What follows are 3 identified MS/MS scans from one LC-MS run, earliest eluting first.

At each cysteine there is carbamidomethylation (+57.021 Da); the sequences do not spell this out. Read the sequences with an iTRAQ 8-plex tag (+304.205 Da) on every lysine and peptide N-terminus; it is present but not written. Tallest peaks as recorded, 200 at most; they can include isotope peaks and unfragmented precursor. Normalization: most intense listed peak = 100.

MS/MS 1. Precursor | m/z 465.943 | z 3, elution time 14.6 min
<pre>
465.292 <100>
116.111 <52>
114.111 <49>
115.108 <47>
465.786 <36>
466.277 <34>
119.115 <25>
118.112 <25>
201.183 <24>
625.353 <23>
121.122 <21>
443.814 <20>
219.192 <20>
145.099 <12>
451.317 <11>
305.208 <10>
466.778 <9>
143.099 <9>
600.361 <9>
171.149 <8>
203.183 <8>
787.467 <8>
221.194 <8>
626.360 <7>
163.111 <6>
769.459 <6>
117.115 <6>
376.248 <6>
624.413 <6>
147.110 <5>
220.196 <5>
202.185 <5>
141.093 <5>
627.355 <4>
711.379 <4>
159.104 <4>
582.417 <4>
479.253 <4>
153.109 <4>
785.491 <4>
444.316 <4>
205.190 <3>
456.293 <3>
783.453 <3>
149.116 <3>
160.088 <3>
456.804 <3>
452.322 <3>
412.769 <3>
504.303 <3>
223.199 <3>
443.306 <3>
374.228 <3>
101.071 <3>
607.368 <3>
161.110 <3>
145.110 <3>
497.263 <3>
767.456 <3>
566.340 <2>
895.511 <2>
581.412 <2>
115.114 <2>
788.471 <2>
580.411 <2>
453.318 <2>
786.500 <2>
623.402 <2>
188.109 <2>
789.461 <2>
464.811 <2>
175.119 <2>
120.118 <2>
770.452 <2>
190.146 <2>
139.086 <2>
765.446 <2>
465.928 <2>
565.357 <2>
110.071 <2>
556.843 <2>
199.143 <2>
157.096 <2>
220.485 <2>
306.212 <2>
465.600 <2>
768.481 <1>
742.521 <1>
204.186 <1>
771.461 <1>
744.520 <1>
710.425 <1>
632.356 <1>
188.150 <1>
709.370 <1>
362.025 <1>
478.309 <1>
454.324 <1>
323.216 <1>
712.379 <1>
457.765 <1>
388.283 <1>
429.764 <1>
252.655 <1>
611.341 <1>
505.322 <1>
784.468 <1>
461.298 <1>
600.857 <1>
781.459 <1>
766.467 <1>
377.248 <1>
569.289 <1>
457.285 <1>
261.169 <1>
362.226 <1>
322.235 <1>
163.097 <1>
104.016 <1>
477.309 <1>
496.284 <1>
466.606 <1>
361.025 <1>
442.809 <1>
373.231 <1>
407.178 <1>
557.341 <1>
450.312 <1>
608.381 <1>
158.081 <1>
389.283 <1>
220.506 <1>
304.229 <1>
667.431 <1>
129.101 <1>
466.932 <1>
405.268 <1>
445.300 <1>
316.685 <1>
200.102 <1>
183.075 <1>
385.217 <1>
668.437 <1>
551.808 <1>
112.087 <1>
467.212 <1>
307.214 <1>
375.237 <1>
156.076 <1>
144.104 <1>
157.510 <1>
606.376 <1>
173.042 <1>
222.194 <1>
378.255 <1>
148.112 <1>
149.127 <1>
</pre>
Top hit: AQQAQNK - 85%
Ions assigned: y1 451.317; y2 565.357; b1 376.248; b2 504.303; b3 632.356; immonium Q 101.071; intact tag 305.208; tag reporter 114.111; tag reporter 115.108; tag reporter 115.114; tag reporter 116.111; tag reporter 117.115; tag reporter 118.112; tag reporter 119.115; tag reporter 120.118; tag reporter 121.122; intact tag 13C 306.212; intact tag 13C2 307.214; b1 13C 377.248; b1 13C2 378.255; y1 13C 452.322

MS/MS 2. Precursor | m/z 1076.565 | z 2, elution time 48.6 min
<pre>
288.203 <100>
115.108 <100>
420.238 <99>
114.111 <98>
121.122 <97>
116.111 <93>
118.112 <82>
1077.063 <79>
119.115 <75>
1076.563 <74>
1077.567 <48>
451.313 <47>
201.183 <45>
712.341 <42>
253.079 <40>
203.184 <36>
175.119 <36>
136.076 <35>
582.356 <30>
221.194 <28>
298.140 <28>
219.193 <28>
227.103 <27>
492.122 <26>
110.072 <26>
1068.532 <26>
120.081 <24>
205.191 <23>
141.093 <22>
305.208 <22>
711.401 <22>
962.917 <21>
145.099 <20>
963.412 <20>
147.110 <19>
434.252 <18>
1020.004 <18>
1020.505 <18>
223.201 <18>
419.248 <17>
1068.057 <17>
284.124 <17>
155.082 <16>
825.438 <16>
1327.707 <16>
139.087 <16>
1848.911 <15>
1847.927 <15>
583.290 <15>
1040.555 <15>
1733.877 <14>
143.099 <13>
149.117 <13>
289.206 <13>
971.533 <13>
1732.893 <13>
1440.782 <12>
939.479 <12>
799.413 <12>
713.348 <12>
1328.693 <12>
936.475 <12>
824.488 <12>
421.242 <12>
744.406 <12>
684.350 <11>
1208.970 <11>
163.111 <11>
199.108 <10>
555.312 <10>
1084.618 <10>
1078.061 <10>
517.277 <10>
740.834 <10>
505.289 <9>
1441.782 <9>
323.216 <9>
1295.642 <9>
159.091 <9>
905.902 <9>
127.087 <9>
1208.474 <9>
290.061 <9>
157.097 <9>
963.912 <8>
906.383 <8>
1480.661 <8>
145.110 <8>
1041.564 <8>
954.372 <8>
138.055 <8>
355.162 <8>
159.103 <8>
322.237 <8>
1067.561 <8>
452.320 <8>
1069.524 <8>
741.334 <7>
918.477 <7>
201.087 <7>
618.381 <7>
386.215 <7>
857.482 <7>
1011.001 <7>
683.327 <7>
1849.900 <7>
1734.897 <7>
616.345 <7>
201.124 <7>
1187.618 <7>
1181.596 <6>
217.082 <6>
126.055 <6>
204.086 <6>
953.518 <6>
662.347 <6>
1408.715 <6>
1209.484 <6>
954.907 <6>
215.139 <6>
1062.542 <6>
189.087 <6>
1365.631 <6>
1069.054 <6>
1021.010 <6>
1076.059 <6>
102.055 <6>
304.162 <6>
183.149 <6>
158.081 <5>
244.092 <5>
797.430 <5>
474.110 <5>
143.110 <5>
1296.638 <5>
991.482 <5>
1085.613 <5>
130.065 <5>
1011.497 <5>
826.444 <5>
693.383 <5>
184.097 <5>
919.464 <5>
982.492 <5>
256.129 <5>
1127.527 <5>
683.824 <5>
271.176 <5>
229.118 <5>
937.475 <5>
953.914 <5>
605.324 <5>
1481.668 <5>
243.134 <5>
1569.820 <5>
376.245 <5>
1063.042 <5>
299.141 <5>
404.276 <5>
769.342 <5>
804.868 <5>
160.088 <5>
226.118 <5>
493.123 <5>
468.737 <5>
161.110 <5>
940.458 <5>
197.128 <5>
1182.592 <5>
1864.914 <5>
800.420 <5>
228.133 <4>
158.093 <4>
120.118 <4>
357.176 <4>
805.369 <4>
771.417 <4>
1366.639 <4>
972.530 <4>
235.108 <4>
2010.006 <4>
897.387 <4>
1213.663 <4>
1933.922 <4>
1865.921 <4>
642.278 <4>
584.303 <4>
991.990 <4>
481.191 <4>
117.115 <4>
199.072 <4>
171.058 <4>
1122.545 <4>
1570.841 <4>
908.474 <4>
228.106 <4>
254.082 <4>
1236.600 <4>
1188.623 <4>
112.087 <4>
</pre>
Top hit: DYEINELNIQVNDLR - 99%
Ions assigned: y1 175.119; y2 288.203; y4 517.277; y5 616.345; y6 744.406; y7 857.482; y8 971.533; y9 1084.618; y10 1213.663; y11 1327.707; y12 1440.782; y13 1569.820; y14 1732.893; b1 420.238; b3 712.341; b4 825.438; b5 939.479; b6 1068.532; b7 1181.596; b8 1295.642; b9 1408.715; b13 1864.914; y1-NH3 158.093; y2-NH3 271.176; y8-H2O 953.518; b13-NH3 1847.927; a2 555.312; a3 684.350; precursor-H2O^2 1067.561; precursor-NH3^2 1068.057; precursor^2 1076.563; internal EIN 357.176; immonium E 102.055; immonium R-NH3 112.087; immonium Y 136.076; tag reporter 114.111; tag reporter 115.108; tag reporter 116.111; tag reporter 117.115; tag reporter 118.112; tag reporter 119.115; tag reporter 120.118; tag reporter 121.122; y2 13C 289.206; b1 13C 421.242; b3 13C 713.348; b4 13C 826.444; y8 13C 972.530; precursor^2 13C 1077.063; precursor^2 13C2 1077.567; precursor^2 13C3 1078.061; y9 13C 1085.613; b7 13C 1182.592; b8 13C 1296.638; y12 13C 1441.782; b13 13C 1865.921

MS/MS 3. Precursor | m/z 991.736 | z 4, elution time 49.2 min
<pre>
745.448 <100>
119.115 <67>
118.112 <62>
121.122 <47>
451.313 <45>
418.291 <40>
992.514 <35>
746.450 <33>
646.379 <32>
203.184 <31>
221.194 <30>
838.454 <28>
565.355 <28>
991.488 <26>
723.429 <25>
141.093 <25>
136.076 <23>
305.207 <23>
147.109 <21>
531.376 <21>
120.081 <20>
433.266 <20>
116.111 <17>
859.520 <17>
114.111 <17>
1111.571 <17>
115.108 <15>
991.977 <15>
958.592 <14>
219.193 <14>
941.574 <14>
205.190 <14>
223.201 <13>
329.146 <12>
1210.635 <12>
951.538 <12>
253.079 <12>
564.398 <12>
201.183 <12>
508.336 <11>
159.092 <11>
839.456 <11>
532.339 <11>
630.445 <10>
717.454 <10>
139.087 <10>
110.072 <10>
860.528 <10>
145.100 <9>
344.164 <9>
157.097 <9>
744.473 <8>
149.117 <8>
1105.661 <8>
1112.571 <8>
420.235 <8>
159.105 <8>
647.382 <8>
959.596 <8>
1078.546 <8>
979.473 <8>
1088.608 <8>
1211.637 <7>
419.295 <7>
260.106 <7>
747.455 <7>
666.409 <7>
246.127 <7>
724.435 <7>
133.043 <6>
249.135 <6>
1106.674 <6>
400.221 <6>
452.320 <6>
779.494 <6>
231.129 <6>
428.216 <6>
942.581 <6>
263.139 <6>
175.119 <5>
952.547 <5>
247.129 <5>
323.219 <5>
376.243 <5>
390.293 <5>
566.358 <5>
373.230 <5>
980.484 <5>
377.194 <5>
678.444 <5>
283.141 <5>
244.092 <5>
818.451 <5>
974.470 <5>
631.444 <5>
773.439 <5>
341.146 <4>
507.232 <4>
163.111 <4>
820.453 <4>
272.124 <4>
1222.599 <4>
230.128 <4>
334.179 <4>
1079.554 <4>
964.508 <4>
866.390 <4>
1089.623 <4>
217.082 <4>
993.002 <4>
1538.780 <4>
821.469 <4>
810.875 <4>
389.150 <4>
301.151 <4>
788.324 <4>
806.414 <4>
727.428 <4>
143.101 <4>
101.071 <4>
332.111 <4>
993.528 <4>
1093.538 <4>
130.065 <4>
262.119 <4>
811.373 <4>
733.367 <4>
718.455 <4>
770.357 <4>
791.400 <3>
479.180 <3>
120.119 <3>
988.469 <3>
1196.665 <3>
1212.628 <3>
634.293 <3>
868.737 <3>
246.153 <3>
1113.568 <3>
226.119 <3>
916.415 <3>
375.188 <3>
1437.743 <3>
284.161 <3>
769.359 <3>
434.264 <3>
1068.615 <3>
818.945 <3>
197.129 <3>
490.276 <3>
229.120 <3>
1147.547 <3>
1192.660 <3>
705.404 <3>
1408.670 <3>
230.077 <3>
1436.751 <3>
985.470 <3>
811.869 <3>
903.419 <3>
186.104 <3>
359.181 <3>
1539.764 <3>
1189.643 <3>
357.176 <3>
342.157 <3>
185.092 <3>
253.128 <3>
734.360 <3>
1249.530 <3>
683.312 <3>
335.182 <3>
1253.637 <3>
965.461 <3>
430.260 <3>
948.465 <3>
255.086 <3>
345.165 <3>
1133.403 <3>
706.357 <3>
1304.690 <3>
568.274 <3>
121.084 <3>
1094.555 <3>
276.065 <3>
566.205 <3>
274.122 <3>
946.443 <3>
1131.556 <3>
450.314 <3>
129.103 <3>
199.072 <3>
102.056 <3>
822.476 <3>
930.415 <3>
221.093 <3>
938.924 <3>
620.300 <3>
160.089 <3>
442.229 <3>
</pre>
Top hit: QVNVPVM[Oxidation]TNNDCDSVYGIVGDGVVCIDGTGGK - 99%
Ions assigned: y1 451.313; y2 508.336; y3 565.355; y4 666.409; y5 723.429; y6 838.454; y7 951.538; y8 1111.571; y9 1210.635; y13 1538.780; b1 433.266; b2 532.339; b3 646.379; b4 745.448; b6 941.574; b7 1088.608; b8 1189.643; y5-H2O 705.404; y6-H2O 820.453; y8-H2O 1093.538; y8-NH3 1094.555; b4-H2O 727.428; a4 717.454; internal GDG 230.077; internal VGD 272.124; internal VGDG 329.146; internal PVM[Oxidation] 344.164; internal CID 389.150; immonium Q 101.071; immonium C(cam) 133.043; immonium Y 136.076; tag reporter 114.111; tag reporter 115.108; tag reporter 116.111; tag reporter 118.112; tag reporter 119.115; tag reporter 120.119; tag reporter 121.122; internal PVM[Oxidation] 13C 345.165; y1 13C 452.320; y3 13C 566.358; b3 13C 647.382; a4 13C 718.455; y5 13C 724.435; b4 13C 746.450; b4 13C2 747.455; y6 13C 839.456; b6 13C 942.581; y7 13C 952.547; y8 13C 1112.571; y8 13C2 1113.568; y9 13C 1211.637

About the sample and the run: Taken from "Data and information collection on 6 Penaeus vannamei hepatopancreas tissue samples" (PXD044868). Sampled organism(s): Penaeus vannamei. The sample: material: hepatopancreas; treatment: white spot syndrome virus infection; time: 12 h post infection. Proteolytic enzyme: trypsin. Data acquired on Q Exactive HF.